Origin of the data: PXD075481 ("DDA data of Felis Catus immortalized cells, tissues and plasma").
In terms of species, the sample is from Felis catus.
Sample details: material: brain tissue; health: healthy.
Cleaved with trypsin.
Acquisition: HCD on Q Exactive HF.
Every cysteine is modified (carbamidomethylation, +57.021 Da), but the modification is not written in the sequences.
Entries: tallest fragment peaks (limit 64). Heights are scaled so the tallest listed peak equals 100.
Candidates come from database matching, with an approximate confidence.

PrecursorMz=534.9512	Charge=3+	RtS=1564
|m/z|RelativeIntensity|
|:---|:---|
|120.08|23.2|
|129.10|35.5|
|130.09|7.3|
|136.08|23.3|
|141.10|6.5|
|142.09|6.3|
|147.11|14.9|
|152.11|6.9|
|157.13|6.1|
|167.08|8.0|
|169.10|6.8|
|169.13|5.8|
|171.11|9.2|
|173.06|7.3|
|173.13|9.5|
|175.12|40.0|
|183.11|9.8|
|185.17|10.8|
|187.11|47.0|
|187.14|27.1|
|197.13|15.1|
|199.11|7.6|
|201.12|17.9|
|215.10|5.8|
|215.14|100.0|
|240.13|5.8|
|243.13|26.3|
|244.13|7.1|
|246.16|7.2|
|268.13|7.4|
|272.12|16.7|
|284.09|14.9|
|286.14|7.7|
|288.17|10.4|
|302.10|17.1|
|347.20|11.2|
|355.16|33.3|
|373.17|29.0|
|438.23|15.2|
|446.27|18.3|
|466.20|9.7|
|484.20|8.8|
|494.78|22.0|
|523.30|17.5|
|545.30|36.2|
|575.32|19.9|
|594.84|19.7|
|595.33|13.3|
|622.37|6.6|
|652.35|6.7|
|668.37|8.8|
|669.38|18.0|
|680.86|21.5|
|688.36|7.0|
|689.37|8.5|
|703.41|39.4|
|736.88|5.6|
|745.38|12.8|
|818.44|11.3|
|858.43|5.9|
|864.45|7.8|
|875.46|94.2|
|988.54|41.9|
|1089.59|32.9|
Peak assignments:
ion	m/z
int LG	171.11
int GD	173.06
int VT-28	173.13
y1	175.12
int VT-18	183.11
int DV-28	187.11
int VT	201.12
int DV	215.10
a2	215.14
b2	243.13
y2	246.16
int GDV	272.12
int EGD-18	284.09
int LGD	286.14
int EGD	302.10
y3	347.20
int DKE-18	355.16
int DKE	373.17
y8^2	438.23
y4	446.27
y9^2	494.78
y10^2	545.30
y5	575.32
y11^2	594.84
y12^2	652.35
y13^2	680.86
y6	703.41
y14^2	745.38
y7	818.44
y8-17	858.43
y8	875.46
y9	988.54
y10	1089.59
Best match: LEGDVTLGDKEVTAR
ID confidence: almost certain, 99%
Calculated monoisotopic mass: 1601.8261 Da | Precursor mass error: +3.6 ppm | Share of listed intensity explained: 70% | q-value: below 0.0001 | Protein: PDZ domain-containing protein (ALPK3, A0ABI7XKR1) | Neutral mass: 1601.832 Da